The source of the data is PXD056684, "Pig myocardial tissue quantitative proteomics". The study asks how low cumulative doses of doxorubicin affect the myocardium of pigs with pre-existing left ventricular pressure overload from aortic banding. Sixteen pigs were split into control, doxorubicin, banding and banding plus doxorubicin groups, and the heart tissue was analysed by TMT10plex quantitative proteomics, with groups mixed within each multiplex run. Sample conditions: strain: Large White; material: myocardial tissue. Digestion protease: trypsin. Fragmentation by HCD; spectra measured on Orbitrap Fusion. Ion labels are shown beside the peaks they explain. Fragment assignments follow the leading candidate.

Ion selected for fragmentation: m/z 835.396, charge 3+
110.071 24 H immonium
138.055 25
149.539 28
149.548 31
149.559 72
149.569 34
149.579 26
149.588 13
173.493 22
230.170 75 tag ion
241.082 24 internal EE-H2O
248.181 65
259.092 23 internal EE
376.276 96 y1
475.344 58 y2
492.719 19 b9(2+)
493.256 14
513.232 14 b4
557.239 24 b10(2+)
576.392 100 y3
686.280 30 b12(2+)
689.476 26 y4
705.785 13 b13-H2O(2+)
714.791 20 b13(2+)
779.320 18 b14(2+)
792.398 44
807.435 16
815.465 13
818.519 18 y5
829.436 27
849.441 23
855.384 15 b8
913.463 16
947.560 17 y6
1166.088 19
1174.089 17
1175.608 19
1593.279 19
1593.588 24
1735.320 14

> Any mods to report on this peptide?
Yes, the peptide is modified: a TMT 6/10/11-plex tag on K20.

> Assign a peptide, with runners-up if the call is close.
HTHHGLGDEEEEGEEEITVK[+229.1629]
ID confidence: 99%
Runners-up: none found

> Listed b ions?
b4, b8, b9, b10, b12, b13 and b14.

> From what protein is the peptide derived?
Histidine rich calcium binding protein (HRC, A0A8D0TWF8), residues 305 to 324 (not unique: other genes encoding it, 1).